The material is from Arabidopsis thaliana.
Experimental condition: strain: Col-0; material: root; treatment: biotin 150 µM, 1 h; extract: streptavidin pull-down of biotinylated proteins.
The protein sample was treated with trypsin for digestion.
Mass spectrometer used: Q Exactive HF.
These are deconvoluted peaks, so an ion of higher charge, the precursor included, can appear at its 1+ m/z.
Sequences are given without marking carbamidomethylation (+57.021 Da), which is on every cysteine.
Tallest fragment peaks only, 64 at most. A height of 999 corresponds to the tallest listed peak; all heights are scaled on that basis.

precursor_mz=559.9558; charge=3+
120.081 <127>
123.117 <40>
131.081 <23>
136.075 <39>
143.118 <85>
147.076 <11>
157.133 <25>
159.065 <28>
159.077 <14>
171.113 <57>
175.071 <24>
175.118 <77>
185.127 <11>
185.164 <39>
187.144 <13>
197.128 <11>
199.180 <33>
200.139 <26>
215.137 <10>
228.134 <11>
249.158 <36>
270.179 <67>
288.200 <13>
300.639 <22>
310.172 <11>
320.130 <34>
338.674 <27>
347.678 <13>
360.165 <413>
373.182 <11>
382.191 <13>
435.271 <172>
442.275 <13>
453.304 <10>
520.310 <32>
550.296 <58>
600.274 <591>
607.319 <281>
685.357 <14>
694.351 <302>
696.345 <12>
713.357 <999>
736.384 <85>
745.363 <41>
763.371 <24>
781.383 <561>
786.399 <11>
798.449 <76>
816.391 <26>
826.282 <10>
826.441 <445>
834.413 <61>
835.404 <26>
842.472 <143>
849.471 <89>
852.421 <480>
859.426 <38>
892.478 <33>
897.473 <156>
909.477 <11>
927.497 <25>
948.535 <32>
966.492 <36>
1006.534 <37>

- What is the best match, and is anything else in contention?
  RPSSGDLLASSGDFLR (prob. 99%)

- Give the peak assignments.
  F immonium = 120.08; int(AS-CO) = 131.08; int(SS-CO) = 147.08; int(LA-CO) = 157.13; int(AS) = 159.08; int(SS) = 175.07; y1 = 175.12; int(LA) = 185.13; y2 = 288.20; b6++ = 300.64; y6-H2O++ = 338.67; y6++ = 347.68; y7-H2O++ = 382.19; y3 = 435.27; y4 = 550.30; b6 = 600.27; y5 = 607.32; a7 = 685.36; y6 = 694.35; b7 = 713.36; y7-H2O = 763.37; y7 = 781.38; a8 = 798.45; b8 = 826.44; y8-H2O = 834.41; y8 = 852.42; b9 = 897.47; b10-H2O = 966.49

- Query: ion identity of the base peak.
  m/z 713.357 is due to b7, that is, the first 7 residues (RPSSGDL), charge 1+.